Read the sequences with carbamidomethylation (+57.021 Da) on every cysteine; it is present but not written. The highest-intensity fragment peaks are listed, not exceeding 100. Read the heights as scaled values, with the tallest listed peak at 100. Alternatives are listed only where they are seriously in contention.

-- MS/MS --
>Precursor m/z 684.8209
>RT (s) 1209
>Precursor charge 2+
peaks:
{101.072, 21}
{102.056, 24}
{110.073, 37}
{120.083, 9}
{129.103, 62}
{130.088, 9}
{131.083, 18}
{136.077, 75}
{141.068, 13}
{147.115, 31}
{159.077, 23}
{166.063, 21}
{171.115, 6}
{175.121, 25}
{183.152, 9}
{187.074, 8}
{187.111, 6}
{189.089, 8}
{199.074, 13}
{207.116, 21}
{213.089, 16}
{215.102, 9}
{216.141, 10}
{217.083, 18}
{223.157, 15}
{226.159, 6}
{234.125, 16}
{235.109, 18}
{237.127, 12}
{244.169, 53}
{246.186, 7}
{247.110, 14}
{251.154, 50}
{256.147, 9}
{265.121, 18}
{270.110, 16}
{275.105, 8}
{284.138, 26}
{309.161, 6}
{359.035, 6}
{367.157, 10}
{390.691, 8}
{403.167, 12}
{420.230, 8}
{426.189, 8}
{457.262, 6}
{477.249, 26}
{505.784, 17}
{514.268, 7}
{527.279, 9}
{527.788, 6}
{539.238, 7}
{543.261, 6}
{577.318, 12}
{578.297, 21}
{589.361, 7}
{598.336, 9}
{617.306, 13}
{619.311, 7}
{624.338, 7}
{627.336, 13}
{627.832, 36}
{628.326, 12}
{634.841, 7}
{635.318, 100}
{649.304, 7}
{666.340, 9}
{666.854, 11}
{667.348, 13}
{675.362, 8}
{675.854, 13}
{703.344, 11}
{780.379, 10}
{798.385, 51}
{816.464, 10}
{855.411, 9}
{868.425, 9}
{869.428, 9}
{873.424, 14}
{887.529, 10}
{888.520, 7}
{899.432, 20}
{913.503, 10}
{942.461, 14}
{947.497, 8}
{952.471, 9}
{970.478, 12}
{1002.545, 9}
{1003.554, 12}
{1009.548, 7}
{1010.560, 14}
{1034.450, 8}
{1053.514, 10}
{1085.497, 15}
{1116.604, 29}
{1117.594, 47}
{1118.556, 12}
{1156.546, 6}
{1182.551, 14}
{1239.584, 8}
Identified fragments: 175.121 (y1 +R); 420.230 (y4 +SAS); 477.249 (y5 +G); 578.297 (y6 +T); 635.318 (y7 +G); 798.385 (y8 +Y); 899.432 (y9 +T); 970.478 (y10 +A); 1085.497 (y11 +D); 1182.551 (y12 +P); 617.306 (y7-H2O); 309.161 (y7-H2O^2); 780.379 (y8-H2O); 390.691 (y8-H2O^2); 256.147 (a2); 136.077 (Y immonium)
Proposed sequence: WPDATYGTGSASR (99%)
Modifications: none
Formula: C59H85N17O21
Theoretical neutral mass: 1367.6106 Da
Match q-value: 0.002
From protein: Thyroid hormone receptor-associated protein 3 (THRAP3, Q9Y2W1)
Taxon: Homo sapiens
Measured neutral mass: 1367.627 Da

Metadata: organism=Homo sapiens. Conditions of this sample: strain: HK-2; material: cells. For digestion, trypsin was used. Acquisition: HCD on Q Exactive.